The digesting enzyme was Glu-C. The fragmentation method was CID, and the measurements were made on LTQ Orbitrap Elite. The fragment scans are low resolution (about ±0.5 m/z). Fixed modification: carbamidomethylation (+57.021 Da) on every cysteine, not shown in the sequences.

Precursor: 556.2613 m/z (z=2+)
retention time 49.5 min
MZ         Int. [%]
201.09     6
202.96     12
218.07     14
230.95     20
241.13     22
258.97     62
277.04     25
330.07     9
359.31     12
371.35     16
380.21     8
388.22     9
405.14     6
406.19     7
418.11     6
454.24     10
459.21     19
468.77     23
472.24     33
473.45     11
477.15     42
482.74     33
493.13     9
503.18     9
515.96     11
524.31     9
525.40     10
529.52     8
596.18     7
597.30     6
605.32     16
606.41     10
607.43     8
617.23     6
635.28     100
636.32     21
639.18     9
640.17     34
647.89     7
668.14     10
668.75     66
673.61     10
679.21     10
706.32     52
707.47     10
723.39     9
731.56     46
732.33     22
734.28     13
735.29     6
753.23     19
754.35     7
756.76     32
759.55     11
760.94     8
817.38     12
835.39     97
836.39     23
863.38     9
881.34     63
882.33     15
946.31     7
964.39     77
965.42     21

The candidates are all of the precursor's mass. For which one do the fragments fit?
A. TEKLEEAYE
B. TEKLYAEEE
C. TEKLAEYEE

Answer B: TEKLYAEEE.

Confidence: high
Fragment assignments: y2 +EE at 277.04, y3 +E at 406.19, y4 +A at 477.15, y5 +Y at 640.17, y6 +L at 753.23, y7 +K at 881.34, b2 +TE at 230.95, b4 +KL at 472.24, b5 +Y at 635.28, b6 +A at 706.32, b7 +E at 835.39, b7++ at 418.11, b8 +E at 964.39, b8++ at 482.74, y7-H2O at 863.38, b4-H2O at 454.24, b5-H2O at 617.23, b7-H2O at 817.38, b8-H2O at 946.31, a2 at 202.96, b5 isotope at 636.32, b6 isotope at 707.47, y6 isotope at 754.35, b7 isotope at 836.39, y7 isotope at 882.33, b8 isotope at 965.42